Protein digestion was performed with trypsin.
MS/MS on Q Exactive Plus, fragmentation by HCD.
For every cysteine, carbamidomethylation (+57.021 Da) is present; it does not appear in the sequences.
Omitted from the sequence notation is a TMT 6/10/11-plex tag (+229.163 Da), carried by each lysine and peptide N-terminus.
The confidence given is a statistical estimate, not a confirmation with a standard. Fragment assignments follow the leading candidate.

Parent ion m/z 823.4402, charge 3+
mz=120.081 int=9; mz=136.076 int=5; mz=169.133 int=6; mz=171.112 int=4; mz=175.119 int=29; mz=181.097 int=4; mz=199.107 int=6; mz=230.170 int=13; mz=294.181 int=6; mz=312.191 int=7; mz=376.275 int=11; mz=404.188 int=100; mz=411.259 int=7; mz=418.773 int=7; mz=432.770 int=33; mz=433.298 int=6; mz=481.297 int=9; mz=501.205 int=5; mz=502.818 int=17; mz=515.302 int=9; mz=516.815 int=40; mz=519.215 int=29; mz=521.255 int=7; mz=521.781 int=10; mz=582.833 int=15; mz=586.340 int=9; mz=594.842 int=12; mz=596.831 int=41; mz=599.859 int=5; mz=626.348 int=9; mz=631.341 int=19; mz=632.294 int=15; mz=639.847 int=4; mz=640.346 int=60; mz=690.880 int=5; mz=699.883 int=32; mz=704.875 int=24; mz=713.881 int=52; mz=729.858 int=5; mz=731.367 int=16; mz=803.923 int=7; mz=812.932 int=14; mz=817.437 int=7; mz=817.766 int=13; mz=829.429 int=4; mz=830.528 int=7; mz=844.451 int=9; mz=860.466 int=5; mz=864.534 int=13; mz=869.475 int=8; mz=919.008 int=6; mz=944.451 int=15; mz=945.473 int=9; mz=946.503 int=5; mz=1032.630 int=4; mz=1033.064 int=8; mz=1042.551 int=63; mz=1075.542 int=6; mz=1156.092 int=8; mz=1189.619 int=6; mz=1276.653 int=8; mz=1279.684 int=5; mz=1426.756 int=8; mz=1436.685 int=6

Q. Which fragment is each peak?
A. y1 175.119 | y4 404.188 | y5 519.215 | y6 632.294 | y7 731.367 | y8 844.451 | y10 1042.551 | y10(2+) 521.781 | y11 1189.619 | y12 1276.653 | y13 1436.685 | b3 864.534 | b3(2+) 432.770 | b4(2+) 481.297 | b5 1032.630 | b5(2+) 516.815 | b6(2+) 596.831 | b7 1279.684 | b7(2+) 640.346 | b8 1426.756 | b8(2+) 713.881 | b10(2+) 812.932 | b11(2+) 869.475 | b12(2+) 919.008 | b14(2+) 1033.064 | y5-H2O 501.205 | b7-H2O(2+) 631.341 | b8-H2O(2+) 704.875 | b10-H2O(2+) 803.923 | b11-H2O(2+) 860.466 | prec-H2O(3+) 817.437 | prec-NH3(3+) 817.766 | internal-PT-CO 171.112 | internal-PT-H2O 181.097 | internal-PT 199.107 | internal-PTI-H2O 294.181 | internal-PTI 312.191 | internal-PTIV 411.259 | immonium F 120.081 | immonium Y 136.076 | tag ion 230.170

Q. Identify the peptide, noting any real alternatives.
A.
- KYNPACSFPTIVLN(deam)GGDR (confidence 99%)